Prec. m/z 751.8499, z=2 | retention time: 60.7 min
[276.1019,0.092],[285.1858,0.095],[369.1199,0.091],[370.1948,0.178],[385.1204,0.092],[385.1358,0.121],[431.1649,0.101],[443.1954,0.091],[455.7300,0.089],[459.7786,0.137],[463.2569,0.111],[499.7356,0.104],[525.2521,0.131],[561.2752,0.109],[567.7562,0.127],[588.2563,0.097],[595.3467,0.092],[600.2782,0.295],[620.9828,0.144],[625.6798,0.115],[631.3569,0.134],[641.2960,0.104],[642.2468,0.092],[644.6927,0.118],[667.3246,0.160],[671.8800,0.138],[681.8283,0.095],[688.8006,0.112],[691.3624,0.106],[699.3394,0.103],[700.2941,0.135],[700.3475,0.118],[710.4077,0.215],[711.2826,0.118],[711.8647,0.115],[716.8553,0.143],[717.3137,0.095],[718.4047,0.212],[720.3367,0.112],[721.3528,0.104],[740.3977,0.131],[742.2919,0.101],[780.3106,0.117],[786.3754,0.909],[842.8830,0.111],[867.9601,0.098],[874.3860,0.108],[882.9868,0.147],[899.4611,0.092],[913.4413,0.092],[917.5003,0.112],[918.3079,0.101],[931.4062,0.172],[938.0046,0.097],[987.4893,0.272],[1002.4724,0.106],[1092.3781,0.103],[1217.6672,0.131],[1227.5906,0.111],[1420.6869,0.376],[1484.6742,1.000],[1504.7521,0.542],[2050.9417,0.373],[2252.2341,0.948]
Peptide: QM[Oxidation]VDNISVYFDR
Probability correct: 0.90
Lower-ranked matches: n/a
Molecular formula: C65H99N17O22S | Precursor mass error: -1.3 ppm | Backbone bonds with an ion: 5 of 11 | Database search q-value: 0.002 | Observed mass: 1501.685 Da | Residues the ladder does not order: Q1-M2, V3-N5, Y9-R12
Matched peaks:
mz,ion
276.1019,b2+
600.2782,y4+
699.3394,y5+
700.2941,b6-NH3+
717.3137,b6+
786.3754,y6+
899.4611,y7+
1227.5906,y10+

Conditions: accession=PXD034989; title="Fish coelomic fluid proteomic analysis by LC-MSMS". Proteolysis was carried out with trypsin. Acquisition was done on timsTOF Pro.